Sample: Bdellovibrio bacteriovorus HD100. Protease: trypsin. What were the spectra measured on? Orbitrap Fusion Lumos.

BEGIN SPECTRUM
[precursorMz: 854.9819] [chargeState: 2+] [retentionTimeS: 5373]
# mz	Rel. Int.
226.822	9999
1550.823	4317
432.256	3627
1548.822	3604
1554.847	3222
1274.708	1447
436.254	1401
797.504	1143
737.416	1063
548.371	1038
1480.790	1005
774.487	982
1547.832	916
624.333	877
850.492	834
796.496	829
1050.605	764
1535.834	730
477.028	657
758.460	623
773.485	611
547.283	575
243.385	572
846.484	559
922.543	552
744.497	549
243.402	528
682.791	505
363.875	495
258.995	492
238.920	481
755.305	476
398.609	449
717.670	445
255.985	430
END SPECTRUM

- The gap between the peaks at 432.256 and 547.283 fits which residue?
  The gap equals 115.027 and corresponds to aspartate (D), which has a residue mass of 115.027.

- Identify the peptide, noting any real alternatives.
    [TMTpro]-MTSLLAQIDSLGR (near certain, 99%)

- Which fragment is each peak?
  432.256	y4
436.254	b1
547.283	y5
624.333	b3
737.416	b4

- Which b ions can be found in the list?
  b1, b3 and b4.

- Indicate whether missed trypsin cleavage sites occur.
  Zero missed sites.

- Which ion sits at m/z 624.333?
  m/z 624.333 = b3; the first 3 residues (MTS), charge 1+.

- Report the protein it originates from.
  ABC transporter permease protein (Bd1768, Q6MM74), residues 1 to 13.